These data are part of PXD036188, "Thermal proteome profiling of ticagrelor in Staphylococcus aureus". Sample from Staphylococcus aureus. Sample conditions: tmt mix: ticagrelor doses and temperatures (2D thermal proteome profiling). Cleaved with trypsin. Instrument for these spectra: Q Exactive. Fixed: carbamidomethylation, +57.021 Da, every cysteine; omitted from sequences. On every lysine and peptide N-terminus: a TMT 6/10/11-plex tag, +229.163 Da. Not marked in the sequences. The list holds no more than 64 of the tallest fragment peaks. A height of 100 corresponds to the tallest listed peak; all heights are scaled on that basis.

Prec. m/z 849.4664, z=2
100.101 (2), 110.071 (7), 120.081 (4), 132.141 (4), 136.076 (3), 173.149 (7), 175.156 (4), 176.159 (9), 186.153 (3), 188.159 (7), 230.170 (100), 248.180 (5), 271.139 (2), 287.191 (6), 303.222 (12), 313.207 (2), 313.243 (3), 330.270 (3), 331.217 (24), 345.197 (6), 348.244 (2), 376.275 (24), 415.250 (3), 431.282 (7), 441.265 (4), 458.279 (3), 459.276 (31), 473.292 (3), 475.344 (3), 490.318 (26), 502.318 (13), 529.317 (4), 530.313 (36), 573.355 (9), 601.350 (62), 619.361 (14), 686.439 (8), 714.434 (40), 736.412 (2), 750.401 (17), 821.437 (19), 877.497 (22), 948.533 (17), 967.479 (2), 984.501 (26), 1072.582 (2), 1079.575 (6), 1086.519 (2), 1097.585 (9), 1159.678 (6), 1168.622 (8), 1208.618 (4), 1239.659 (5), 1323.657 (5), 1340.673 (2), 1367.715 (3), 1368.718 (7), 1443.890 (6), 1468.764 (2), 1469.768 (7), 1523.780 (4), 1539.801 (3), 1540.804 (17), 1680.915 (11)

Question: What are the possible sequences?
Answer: TQAAIYAMENK (confident, 99%)

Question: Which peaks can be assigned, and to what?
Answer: 230.17 [tag ion] | 601.35 [b4] | 714.43 [b5] | 530.31 [b3] | 459.28 [b2] | 490.32 [y2] | 984.50 [y6] | 331.22 [b1] | 376.28 [y1] | 877.50 [b6] | 821.44 [y5] | 948.53 [b7] | 750.40 [y4] | 619.36 [y3] | 502.32 [a3] | 303.22 [a1] | 573.36 [a4] | 1097.59 [y7] | 1168.62 [y8] | 686.44 [a5] | 431.28 [a2] | 1079.58 [b8] | 1239.66 [y9] | 1208.62 [b9] | 441.27 [b2-H2O] | 473.29 [y2-NH3] | 136.08 [immonium Y] | 1367.72 [y10] | 271.14 [int QAA] | 967.48 [y6-NH3]

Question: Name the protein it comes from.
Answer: Two-component response regulator-like protein (vraR_1, A0AAN2D521), residues 195 to 205; the same sequence is also encoded elsewhere (other genes: 5).

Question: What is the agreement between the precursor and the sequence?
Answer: Since the calculated m/z is 849.4685, the error works out to -2.4 ppm.